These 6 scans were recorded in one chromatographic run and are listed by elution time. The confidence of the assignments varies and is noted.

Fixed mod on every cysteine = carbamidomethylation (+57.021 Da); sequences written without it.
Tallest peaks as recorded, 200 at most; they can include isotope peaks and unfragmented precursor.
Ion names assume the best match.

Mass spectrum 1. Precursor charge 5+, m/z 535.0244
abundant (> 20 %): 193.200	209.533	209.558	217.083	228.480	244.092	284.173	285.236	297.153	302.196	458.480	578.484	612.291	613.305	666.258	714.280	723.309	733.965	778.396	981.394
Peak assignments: -
Top candidate: none found

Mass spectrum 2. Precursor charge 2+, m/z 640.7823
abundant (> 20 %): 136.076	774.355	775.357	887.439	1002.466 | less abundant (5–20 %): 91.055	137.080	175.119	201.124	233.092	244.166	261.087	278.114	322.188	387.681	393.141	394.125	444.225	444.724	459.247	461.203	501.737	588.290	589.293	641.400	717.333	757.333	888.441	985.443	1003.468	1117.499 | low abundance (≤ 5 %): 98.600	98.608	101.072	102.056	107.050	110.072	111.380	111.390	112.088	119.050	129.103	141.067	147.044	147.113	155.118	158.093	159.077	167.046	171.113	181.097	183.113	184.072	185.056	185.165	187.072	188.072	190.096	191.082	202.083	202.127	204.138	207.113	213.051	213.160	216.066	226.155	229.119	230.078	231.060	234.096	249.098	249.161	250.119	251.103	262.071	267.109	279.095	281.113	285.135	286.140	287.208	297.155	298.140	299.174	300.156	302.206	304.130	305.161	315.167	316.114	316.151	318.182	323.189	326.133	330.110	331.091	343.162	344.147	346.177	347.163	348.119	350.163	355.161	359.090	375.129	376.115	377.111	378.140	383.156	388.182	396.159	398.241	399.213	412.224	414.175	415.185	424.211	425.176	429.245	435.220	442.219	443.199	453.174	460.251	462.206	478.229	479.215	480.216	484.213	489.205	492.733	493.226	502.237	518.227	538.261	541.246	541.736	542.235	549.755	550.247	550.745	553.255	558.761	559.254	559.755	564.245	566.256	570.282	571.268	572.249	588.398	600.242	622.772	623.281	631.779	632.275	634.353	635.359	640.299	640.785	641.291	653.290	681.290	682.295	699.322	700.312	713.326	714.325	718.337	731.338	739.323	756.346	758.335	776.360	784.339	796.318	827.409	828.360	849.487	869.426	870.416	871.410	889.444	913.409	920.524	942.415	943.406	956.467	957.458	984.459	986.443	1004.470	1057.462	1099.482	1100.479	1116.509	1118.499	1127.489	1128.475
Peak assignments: -
Top candidate: none found

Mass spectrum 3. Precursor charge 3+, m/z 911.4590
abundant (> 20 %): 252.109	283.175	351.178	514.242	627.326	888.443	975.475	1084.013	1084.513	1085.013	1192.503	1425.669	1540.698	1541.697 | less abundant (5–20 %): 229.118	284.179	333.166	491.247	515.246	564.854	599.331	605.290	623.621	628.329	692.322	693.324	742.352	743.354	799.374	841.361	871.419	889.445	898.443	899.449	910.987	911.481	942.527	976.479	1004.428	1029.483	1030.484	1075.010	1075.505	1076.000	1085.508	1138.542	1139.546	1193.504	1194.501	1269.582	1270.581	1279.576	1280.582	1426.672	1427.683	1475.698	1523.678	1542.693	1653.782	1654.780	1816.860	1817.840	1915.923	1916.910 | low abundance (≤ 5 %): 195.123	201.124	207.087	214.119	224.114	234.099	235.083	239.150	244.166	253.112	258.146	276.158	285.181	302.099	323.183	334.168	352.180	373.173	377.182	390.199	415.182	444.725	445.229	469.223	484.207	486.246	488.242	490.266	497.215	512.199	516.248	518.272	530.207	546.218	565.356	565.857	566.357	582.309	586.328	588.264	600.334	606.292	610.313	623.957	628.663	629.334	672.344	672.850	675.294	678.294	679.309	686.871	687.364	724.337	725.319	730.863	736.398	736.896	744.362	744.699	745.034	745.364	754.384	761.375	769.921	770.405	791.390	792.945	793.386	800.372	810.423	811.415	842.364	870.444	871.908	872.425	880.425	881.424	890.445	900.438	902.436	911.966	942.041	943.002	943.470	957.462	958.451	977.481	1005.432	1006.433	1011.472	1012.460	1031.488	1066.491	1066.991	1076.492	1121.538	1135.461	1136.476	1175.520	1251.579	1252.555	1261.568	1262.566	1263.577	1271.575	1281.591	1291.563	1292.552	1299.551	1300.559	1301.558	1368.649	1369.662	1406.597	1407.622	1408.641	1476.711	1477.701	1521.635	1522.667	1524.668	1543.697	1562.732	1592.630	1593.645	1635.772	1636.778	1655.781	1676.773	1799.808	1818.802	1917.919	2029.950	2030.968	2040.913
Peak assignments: -
Top candidate: not identified

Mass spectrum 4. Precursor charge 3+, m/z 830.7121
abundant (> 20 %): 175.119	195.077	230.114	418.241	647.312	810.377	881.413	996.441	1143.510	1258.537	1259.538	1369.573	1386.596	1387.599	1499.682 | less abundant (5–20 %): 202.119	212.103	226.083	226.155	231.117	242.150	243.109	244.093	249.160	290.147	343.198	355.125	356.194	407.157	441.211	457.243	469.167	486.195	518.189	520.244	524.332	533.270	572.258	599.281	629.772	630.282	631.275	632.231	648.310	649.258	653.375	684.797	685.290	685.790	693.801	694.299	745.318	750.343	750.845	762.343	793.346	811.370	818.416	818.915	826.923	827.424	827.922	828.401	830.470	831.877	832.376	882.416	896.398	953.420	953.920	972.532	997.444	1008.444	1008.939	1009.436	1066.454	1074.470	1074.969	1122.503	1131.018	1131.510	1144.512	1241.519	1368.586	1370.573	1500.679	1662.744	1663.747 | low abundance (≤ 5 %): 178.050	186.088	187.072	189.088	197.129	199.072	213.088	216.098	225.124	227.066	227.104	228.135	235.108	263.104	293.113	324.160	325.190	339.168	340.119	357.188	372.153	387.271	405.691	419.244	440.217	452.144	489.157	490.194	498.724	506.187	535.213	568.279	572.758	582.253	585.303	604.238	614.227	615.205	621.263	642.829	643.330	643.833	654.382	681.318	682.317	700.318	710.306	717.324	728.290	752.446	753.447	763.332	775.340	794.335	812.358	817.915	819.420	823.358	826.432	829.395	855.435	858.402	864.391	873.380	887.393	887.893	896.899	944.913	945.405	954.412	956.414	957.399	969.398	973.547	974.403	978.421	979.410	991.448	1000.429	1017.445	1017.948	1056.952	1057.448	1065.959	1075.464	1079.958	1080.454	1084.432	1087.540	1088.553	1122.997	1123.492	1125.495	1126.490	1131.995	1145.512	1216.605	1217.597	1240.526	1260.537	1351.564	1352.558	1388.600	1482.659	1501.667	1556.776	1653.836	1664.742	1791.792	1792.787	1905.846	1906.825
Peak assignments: y1 (175.12) | y2 (290.15) | y3 (418.24) | y4 (533.27) | y5 (647.31) | y5²⁺ (324.16) | y6 (810.38) | y6²⁺ (405.69) | y7 (881.41) | y7²⁺ (441.21) | y8 (996.44) | y8²⁺ (498.72) | y9 (1143.51) | y9²⁺ (572.26) | y10 (1258.54) | y10²⁺ (629.77) | y11 (1386.60) | y11²⁺ (693.80) | y12 (1499.68) | y12²⁺ (750.34) | y13 (1662.74) | y14 (1791.79) | y14²⁺ (896.40) | y15 (1905.85) | y15²⁺ (953.42) | y16²⁺ (1017.45) | y17²⁺ (1074.47) | y18²⁺ (1131.02) | b2 (230.11) | b3 (343.20) | b4 (457.24) | b5 (585.30) | b8 (991.45) | y5-NH3 (630.28) | y6-NH3 (793.35) | y7-NH3 (864.39) | y8-NH3 (979.41) | y9-H2O (1125.50) | y9-NH3 (1126.49) | y10-H2O (1240.53) | y10-NH3 (1241.52) | y10-NH3²⁺ (621.26) | y11-H2O (1368.59) | y11-NH3 (1369.57) | y11-H2O²⁺ (684.80) | y11-NH3²⁺ (685.29) | y12-NH3 (1482.66) | y13-NH3²⁺ (823.36) | y14-H2O²⁺ (887.39) | y15-NH3²⁺ (944.91) | y16-H2O²⁺ (1008.44) | y16-NH3²⁺ (1008.94) | y17-NH3²⁺ (1065.96) | y18-NH3²⁺ (1122.50) | b2-H2O (212.10) | b2-NH3 (213.09) | b3-H2O (325.19) | b4-NH3 (440.22) | b5-NH3 (568.28) | b6-NH3 (682.32) | a2 (202.12) | int. DA (187.07) | int. NE-CO (216.10) | int. NE-H2O (226.08) | int. LN (228.14) | int. AY (235.11) | int. QL (242.15) | int. NQ (243.11) | int. NE (244.09) | int. DF (263.10) | int. EY (293.11) | int. QLN (356.19) | int. QNE (372.15) | int. NEY (407.16) | int. NQNE (486.20) | int. QDFD (506.19) | int. NEYI (520.24) | int. QNEY (535.21) | b2 iso1 (231.12) | y3 iso1 (419.24) | y9²⁺ iso1 (572.76) | y5 iso1 (648.31) | y11-NH3²⁺ iso1 (685.79) | y11²⁺ iso1 (694.30) | y12²⁺ iso1 (750.85) | y7 iso1 (882.42) | y14-H2O²⁺ iso1 (887.89) | y14²⁺ iso1 (896.90) | y15²⁺ iso1 (953.92) | y8 iso1 (997.44) | y16-NH3²⁺ iso1 (1009.44) | y16²⁺ iso1 (1017.95) | y17-NH3²⁺ iso1 (1066.45) | y17²⁺ iso1 (1074.97) | y17²⁺ iso2 (1075.46) | y18-NH3²⁺ iso1 (1123.00) | y18-NH3²⁺ iso2 (1123.49) | y18²⁺ iso1 (1131.51) | y9 iso1 (1144.51) | y9 iso2 (1145.51) | y10 iso1 (1259.54) | y10 iso2 (1260.54) | y11-NH3 iso1 (1370.57) | y11 iso1 (1387.60) | y11 iso2 (1388.60) | y12 iso1 (1500.68) | y13 iso1 (1663.75) | y13 iso2 (1664.74) | y14 iso1 (1792.79)
Top candidate: TQLNQNEYIQDFDAYNDKDR
Confidence: firm, 99%
Mods: none
Precursor mass error: +2.0 ppm
Stretches of unproven order: T1-Q2

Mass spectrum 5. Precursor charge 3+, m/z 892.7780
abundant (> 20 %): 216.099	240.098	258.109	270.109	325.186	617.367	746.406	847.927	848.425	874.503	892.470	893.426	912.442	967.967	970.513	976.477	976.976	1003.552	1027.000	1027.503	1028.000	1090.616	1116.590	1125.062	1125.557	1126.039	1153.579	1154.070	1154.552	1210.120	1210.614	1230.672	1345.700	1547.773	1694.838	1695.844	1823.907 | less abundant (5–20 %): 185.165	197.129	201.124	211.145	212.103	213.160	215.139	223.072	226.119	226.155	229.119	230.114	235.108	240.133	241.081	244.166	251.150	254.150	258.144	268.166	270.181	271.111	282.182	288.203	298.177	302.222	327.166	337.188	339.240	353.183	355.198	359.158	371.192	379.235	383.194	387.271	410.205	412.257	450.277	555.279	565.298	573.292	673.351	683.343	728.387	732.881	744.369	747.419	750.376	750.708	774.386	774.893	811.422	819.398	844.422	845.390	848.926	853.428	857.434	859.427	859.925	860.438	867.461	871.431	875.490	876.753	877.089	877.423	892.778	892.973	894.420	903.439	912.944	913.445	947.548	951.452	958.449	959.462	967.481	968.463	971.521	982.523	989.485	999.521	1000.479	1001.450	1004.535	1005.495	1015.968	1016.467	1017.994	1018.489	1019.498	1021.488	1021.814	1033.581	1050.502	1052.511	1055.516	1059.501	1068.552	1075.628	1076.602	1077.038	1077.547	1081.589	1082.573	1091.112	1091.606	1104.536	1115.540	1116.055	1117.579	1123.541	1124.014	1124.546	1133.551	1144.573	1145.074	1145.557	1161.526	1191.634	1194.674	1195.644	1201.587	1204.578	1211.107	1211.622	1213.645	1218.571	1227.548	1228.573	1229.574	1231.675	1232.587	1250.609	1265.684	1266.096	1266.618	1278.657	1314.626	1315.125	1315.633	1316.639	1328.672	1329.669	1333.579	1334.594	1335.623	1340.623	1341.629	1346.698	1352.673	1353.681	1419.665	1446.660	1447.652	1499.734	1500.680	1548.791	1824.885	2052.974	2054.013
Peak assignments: -
Top candidate: no reliable match

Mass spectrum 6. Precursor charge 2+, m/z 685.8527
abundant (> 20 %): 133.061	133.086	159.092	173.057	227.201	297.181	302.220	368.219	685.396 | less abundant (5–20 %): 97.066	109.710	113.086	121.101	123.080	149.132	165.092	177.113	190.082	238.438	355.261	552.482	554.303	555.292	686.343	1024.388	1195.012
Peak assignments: -
Top candidate: no confident match

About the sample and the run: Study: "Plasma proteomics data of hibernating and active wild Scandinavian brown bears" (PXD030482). This one is from Ursus arctos arctos. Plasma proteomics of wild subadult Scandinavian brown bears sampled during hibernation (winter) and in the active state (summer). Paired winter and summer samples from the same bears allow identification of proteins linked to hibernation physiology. Conditions of this sample: material: blood plasma (EDTA); extract: 50K MWCO filter permeate. The sample was digested using trypsin. MS/MS on Q Exactive HF, fragmentation by HCD.